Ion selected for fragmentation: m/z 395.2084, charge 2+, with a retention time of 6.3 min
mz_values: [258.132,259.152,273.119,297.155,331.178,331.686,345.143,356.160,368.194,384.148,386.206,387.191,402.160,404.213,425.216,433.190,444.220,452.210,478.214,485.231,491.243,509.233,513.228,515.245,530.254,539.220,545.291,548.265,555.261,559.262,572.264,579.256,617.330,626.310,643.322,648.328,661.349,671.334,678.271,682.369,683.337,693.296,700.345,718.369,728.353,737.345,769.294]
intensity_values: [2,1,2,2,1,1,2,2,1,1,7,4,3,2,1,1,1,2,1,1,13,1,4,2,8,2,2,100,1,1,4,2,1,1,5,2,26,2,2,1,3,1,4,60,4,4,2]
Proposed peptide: AGLGSQEK 0.99
Monoisotopic mass: 788.4028 Da; Mass error: -0.7 ppm; Explained intensity: 75%; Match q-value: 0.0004; Source protein: SH3 and multiple ankyrin repeat domains protein 1 (Shank1, D3YZU1); Residues: 1430-1437; Protein's organism: Mus musculus; Residues the ladder does not order: Q6-K8
Peak labels:
548.265,y5
718.369,y7
661.349,y6
491.243,y4
530.254,y5-18
386.206,b5
402.160,internal-GSQE
404.213,y3
273.119,internal-GSQ
368.194,b5-18
331.178,y6(2+)

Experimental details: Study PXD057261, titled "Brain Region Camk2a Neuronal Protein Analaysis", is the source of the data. Sample origin: Mus musculus. The sample: extract: BONCAT-labelled protein enrichment (DBCO beads). Peptides were generated by digestion with trypsin. Instrument of acquisition: timsTOF Pro.